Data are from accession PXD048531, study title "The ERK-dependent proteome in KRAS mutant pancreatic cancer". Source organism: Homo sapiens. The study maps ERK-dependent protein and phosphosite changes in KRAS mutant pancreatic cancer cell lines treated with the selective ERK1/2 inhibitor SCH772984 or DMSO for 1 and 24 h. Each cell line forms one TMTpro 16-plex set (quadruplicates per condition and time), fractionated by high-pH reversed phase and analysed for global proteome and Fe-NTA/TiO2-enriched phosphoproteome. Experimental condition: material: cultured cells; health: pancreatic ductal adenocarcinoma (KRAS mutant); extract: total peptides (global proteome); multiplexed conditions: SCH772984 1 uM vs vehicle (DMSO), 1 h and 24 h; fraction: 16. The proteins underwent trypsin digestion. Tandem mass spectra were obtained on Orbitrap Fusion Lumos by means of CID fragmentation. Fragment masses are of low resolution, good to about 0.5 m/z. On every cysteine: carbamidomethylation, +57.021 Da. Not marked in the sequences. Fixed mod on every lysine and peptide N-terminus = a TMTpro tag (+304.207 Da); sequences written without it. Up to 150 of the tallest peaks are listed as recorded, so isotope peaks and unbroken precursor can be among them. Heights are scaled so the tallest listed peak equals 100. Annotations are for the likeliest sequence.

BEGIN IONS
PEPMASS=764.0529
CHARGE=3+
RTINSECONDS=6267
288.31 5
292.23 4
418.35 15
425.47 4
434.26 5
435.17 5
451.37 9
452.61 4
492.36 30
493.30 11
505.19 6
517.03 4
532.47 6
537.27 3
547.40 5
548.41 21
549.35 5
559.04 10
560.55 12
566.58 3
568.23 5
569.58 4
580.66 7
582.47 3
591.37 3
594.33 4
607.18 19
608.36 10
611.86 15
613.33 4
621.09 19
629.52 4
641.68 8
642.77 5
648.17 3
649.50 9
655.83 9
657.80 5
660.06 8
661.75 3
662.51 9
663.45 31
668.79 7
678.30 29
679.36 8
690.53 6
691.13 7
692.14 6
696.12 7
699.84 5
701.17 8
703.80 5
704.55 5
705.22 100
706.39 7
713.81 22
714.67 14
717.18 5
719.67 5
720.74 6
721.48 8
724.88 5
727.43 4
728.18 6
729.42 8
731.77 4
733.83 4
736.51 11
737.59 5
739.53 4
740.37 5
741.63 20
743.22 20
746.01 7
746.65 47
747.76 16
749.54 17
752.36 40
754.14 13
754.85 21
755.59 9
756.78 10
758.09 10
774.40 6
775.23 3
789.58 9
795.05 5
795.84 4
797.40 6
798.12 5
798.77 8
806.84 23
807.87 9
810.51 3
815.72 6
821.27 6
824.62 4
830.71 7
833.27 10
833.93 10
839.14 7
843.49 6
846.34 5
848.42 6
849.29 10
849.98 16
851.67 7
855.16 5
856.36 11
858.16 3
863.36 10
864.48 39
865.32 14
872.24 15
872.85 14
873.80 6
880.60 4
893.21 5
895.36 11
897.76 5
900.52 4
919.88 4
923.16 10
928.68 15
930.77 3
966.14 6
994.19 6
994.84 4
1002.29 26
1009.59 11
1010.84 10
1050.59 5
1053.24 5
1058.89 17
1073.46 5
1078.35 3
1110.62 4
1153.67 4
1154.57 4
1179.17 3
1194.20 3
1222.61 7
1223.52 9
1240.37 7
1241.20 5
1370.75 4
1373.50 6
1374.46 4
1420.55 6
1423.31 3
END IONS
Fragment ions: {"288.31": "y2 +LR", "492.36": "y4 +GF", "607.18": "y5 +D", "678.30": "y6 +A", "864.48": "y8 +VS", "1050.59": "y9 +W", "418.35": "b1 +L", "649.50": "b4 +SGS", "736.51": "b5 +S", "1009.59": "b7 +LC", "1153.67": "b9 +SG", "621.09": "b10(2+) +S", "713.81": "b11(2+) +W", "806.84": "b13(2+) +VS", "1002.29": "b17(2+)", "1058.89": "b18(2+) +L", "611.86": "b10-H2O(2+)", "705.22": "b11-H2O(2+)", "758.09": "parent-H2O(3+)", "493.30": "y4+i", "608.36": "y5+i", "679.36": "y6+i", "737.59": "b5+i", "865.32": "y8+i"}
Top candidate: LSGSSLCSGSWVSADGFLR
Estimated confidence: 99%
PTMs: only the fixed ones
Calculated mass: 2289.1384 Da
Error: -0.7 ppm
Matched intensity: 32%
Backbone bonds with an ion: 12 of 18
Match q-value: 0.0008
Protein match: Pre-mRNA-processing factor 40 homolog A (PRPF40A, O75400)
Location: 33-51
Species: Homo sapiens
Residues the ladder does not order: S2-S4, L6-C7, S8-G9, V12-S13, G16-F17